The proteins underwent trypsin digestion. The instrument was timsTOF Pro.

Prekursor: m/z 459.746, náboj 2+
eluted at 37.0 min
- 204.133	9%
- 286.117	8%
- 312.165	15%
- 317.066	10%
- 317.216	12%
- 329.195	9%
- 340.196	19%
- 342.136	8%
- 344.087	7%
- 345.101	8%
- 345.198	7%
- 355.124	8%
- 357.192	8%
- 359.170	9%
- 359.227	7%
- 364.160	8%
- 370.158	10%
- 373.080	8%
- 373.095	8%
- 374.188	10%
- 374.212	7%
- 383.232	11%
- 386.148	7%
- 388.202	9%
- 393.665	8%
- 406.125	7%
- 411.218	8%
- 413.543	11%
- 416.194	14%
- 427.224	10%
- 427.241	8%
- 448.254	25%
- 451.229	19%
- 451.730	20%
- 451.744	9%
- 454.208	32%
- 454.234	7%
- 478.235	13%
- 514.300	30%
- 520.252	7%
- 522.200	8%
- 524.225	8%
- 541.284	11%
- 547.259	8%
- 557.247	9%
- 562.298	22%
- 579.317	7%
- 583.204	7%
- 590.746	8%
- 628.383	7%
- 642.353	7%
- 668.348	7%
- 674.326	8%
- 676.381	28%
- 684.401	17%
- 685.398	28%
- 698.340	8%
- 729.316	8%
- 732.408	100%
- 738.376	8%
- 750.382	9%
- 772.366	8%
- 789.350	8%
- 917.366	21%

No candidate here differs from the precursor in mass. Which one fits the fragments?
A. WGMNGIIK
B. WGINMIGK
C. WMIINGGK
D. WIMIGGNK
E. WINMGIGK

WGINMIGK, option B. Match counts for b and y ions: 2 for A, 7 for B, 3 for C, 2 for D and 4 for E.

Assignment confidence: 99%
Peak identities:
204.13: y2
317.22: y3
329.20: a3
357.19: b3
359.17: INM internal
416.19: GINM internal
448.25: y4
451.23: prec-NH3²⁺
451.73: prec-NH3²⁺+i
454.21: b4-NH3
562.30: y5
698.34: b6-NH3
732.41: y7
772.37: b7